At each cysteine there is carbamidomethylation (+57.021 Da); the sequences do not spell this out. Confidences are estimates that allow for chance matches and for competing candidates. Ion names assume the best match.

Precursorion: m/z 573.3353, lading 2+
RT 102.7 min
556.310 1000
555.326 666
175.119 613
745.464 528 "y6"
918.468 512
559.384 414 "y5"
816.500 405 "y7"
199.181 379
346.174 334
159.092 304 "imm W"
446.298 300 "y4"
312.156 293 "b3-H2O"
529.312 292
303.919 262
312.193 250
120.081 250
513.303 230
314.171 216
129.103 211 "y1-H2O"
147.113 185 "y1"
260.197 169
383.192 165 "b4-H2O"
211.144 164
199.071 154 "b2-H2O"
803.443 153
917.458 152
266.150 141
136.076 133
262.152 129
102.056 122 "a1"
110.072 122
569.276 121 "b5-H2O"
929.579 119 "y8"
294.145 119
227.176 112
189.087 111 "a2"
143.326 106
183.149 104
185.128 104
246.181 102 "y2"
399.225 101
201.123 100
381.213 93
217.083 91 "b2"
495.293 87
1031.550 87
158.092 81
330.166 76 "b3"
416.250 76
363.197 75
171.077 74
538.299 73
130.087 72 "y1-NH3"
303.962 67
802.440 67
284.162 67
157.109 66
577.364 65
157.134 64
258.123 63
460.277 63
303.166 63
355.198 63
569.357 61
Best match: ESLAWLSLVK
Reliability: very strong, 99%
Modifications: none | Formula: C54H88N12O15 | Calculated monoisotopic mass: 1144.6492 Da | Precursor mass error: +6.0 ppm | Explained intensity: 31% | Bond coverage: 7 of 9 | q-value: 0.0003 | Protein's organism: Mus musculus | Precursor neutral mass: 1144.656 Da

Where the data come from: The biological material was derived from Mus musculus. Sample details: genotype: wild type; health: healthy. Digestion enzyme: trypsin. Acquisition: HCD on Q Exactive HF-X.